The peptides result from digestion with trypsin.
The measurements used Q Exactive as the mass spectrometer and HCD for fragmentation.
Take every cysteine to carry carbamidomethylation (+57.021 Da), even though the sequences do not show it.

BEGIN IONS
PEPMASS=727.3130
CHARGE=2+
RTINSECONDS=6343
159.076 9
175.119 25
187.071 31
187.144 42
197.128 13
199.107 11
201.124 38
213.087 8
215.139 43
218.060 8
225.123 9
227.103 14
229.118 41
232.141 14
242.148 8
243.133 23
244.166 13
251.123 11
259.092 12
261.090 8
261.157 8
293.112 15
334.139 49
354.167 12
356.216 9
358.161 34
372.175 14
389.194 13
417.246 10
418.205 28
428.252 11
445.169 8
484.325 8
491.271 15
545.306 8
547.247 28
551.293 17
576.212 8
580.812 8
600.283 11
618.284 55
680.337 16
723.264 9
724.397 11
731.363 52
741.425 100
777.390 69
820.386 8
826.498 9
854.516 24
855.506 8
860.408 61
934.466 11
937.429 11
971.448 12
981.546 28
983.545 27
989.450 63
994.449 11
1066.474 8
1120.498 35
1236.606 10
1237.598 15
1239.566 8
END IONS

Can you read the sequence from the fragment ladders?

From precursor m/z 727.3130 and charge 2+, the neutral mass comes to 1452.611 Da.

y series, reading in from the C-terminus, initial value water plus a proton (19.018):
y1 175.119: +156.101 = R
y2 232.141: +57.022 = G
y 418.205: +186.064 = a gap consistent with W, or A + D, or E + G
y 547.247: +129.042 = E
y 618.284: +71.037 = A
y 731.363: +113.079 = L/I
y 860.408: +129.045 = E
y 989.450: +129.042 = E
y 1120.498: +131.048 = M
Step from the last y ion to MH+: 333.12 = a gap consistent with M(+15.99) + W

b series, reading in from the N-terminus, initial value a proton (1.007):
b 187.071: +186.064 = a gap consistent with W, or A + D, or E + G
b 334.139: +147.068 = F
b 723.264: +389.125 = a stretch that the mass alone does not identify

Partial sequence: <186.064>FMEELAE<186.064>GR. Mass does not tell L from I, so L stands for either.

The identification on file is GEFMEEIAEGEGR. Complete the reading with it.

186.064 Da is GE, whose residues add up to 186.064.
186.064 Da is GE, whose residues add up to 186.064.
The whole peptide comes to 1452.619 Da, against 1452.611 measured.

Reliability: 0.90
What each peak is:
* 989.450 = y9+
* 860.408 = y8+
* 618.284 = y6+
* 731.363 = y7+
* 334.139 = b3+
* 1120.498 = y10+
* 187.071 = b2+
* 418.205 = y4+
* 547.247 = y5+
* 175.119 = y1+
* 232.141 = y2+
* 372.175 = EEI internal
* 354.167 = EEI-H2O internal
* 971.448 = y9-H2O+
* 159.076 = a2+
* 723.264 = b6+
* 576.212 = b5-H2O+